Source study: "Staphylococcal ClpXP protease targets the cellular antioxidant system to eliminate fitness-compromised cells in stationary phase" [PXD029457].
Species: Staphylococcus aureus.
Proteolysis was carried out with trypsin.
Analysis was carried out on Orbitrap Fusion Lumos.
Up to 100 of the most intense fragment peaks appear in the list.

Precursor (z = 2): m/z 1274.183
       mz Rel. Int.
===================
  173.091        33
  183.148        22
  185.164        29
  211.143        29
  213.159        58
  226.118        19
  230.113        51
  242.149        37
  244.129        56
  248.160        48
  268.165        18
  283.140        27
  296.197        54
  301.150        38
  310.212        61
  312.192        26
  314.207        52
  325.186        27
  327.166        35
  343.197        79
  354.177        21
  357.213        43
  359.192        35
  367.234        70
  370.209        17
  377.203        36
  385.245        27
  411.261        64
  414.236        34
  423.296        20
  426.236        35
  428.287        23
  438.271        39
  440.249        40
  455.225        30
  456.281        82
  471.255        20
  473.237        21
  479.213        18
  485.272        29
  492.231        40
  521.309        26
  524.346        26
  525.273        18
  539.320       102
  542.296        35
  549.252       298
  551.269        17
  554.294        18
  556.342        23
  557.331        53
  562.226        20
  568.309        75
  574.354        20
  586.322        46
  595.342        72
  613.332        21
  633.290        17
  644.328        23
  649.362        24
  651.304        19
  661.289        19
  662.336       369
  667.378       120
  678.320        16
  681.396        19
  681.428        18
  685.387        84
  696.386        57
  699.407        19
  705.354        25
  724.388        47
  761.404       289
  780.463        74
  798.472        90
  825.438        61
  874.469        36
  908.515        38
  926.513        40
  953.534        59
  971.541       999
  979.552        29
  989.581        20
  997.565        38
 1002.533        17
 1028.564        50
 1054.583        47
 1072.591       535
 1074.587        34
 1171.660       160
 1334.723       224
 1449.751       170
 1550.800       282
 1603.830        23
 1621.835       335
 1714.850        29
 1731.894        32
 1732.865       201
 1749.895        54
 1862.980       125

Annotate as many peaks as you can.
m/z 173.091: int TA
m/z 183.148: int PI-CO
m/z 185.164: a2
m/z 211.143: int PI
m/z 213.159: b2
m/z 226.118: int TAA-H2O
m/z 230.113: int TQ
m/z 242.149: int QL
m/z 244.129: int TAA
m/z 248.160: y2
m/z 283.140: int ATQ-H2O
m/z 296.197: b3-H2O
m/z 301.150: int ATQ
m/z 310.212: int PIV
m/z 312.192: int TPI
m/z 314.207: b3
m/z 325.186: int TQL-H2O
m/z 343.197: int TQL
m/z 357.213: int LTAA
m/z 359.192: y3-H2O
m/z 367.234: b4-H2O
m/z 370.209: int QLQ
m/z 377.203: y3
m/z 385.245: b4
m/z 411.261: int VTPI
m/z 414.236: int ATQL
m/z 423.296: int PIVL
m/z 428.287: a5
m/z 438.271: b5-H2O
m/z 456.281: b5
m/z 471.255: int TQLQ
m/z 479.213: int TDYV
m/z 492.231: y4
m/z 539.320: b6-H2O
m/z 549.252: y5
m/z 557.331: b6
m/z 595.342: int PIVLGD
m/z 644.328: y6-H2O
m/z 662.336: y6
m/z 667.378: b7-H2O
m/z 685.387: b7
m/z 761.404: y7
m/z 780.463: b8-H2O
m/z 798.472: b8
m/z 908.515: b9-H2O
m/z 953.534: y9-H2O
m/z 971.541: y9
m/z 979.552: b10-H2O
m/z 997.565: b10
m/z 1054.583: y10-H2O
m/z 1072.591: y10
m/z 1171.660: y11
m/z 1334.723: y12
m/z 1449.751: y13
m/z 1550.800: y14
m/z 1603.830: y15-H2O
m/z 1621.835: y15
m/z 1731.894: y16-H2O
m/z 1732.865: y16-NH3
m/z 1749.895: y16
m/z 1862.980: y17

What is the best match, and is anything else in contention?
1. VLTAATQLQATDYVTPIVLGDETK (prob. 0.99)

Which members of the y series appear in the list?
y2, y3, y4, y5, y6, y7, y9, y10, y11, y12, y13, y14, y15, y16 and y17.

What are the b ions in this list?
b2, b3, b4, b5, b6, b7, b8 and b10.

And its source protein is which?
Phosphate acetyltransferase (pta, P65862), residues 29 to 52.

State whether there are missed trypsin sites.
It has none.